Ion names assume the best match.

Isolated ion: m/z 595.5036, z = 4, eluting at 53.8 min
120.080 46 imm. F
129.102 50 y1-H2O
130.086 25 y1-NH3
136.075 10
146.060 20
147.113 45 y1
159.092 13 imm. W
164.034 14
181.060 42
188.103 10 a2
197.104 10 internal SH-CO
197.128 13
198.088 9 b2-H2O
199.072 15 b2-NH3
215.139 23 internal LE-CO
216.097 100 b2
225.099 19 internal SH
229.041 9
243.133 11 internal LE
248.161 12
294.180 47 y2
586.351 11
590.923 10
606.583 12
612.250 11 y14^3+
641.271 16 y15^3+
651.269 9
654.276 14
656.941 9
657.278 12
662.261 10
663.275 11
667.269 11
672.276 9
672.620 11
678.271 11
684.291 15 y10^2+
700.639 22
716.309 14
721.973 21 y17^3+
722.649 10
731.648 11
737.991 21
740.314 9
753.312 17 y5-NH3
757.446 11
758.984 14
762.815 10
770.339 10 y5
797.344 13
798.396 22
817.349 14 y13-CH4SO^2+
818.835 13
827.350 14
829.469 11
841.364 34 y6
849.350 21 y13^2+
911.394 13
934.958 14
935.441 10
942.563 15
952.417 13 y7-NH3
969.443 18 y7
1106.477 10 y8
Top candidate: SQLESHSDQNM(ox)HQAEEW(diox)FK
How sure: strong, 85%
Other contenders: other - very weak, 15%
Error: -0.7 ppm
Explained intensity: 55%
Bond coverage: 11 of 18
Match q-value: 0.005
Protein's organism: Homo sapiens

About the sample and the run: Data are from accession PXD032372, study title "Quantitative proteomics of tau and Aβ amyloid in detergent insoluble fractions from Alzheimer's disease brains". The sample was obtained from Homo sapiens. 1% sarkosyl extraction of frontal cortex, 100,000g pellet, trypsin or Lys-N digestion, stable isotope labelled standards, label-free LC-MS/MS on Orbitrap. Sample conditions: material: frontal cortex; clinical group: Alzheimer's disease. The proteins were cleaved with trypsin. The fragmentation method was HCD, and the measurements were made on Orbitrap Eclipse.